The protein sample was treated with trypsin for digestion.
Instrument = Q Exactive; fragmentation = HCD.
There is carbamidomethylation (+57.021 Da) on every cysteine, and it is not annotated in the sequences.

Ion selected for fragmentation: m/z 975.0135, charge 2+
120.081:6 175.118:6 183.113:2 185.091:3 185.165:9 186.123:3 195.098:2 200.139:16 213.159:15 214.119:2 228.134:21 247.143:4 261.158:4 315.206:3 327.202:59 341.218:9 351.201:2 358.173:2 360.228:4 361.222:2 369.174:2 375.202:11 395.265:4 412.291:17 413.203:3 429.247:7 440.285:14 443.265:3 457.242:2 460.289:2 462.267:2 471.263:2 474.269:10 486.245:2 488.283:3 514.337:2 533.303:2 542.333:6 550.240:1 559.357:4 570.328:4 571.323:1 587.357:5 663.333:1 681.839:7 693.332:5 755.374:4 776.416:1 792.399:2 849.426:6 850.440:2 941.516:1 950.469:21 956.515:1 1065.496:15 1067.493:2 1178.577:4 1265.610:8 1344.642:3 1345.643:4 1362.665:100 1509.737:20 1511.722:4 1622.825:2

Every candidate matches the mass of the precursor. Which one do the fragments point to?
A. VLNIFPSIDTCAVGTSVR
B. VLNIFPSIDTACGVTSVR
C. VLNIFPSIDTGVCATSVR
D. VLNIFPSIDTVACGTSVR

Answer C: VLNIFPSIDTGVCATSVR.

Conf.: almost certain, 99%
Fragment annotation: 120.081 F immonium, 175.118 y1, 185.091 int(PS), 185.165 a2, 200.139 int(LN-CO), 213.159 b2, 228.134 int(LN), 261.158 int(IF), 327.202 b3, 341.218 int(LNI), 361.222 y3, 375.202 int(NIF), 412.291 a4, 413.203 int(PSID), 440.285 b4, 462.267 y4, 488.283 int(LNIF), 533.303 y5, 559.357 a5, 570.328 b5-NH3, 587.357 b5, 681.839 y13++, 693.332 y6, 755.374 y14++, 792.399 y7, 849.426 y8, 950.469 y9, 1065.496 y10, 1178.577 y11, 1265.610 y12, 1344.642 y13-H2O, 1345.643 y13-NH3, 1362.665 y13, 1509.737 y14, 1622.825 y15